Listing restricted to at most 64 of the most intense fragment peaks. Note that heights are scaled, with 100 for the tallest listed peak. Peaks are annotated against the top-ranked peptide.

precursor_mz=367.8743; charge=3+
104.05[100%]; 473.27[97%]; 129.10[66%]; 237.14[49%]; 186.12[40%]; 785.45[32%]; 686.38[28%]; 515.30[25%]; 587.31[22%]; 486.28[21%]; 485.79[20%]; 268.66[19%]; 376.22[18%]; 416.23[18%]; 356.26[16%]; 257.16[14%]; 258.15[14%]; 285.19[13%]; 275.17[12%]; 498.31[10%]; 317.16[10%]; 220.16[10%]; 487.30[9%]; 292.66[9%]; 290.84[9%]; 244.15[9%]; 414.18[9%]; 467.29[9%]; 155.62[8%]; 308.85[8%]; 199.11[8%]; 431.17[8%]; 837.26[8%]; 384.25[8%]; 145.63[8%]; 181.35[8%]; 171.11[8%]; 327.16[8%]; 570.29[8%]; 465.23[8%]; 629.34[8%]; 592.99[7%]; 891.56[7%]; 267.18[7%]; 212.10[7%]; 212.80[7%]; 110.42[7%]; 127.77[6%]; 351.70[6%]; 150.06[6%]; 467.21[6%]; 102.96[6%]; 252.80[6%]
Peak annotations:
mz,ion
104.05,immonium M
473.27,y4
129.10,y1-H2O
237.14,y4^2+
186.12,internal-GK
785.45,y7
686.38,y6
515.30,b5
587.31,y5
486.28,y9^2+ isotope
485.79,y9^2+
376.22,y3
416.23,b4
257.16,y2-H2O
258.15,y2-NH3
285.19,internal-GKV
275.17,y2
317.16,b3
487.30,a5
199.11,internal-PT
171.11,internal-PT-CO
327.16,internal-PTQ
570.29,y5-NH3
629.34,b6
First choice: MGKVVNPTQK
Certainty: almost certain
PTMs: none
Share of listed intensity explained: 73%
Observed mass: 1100.601 Da

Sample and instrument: Organism(s): Homo sapiens. Method used for fragmentation: HCD.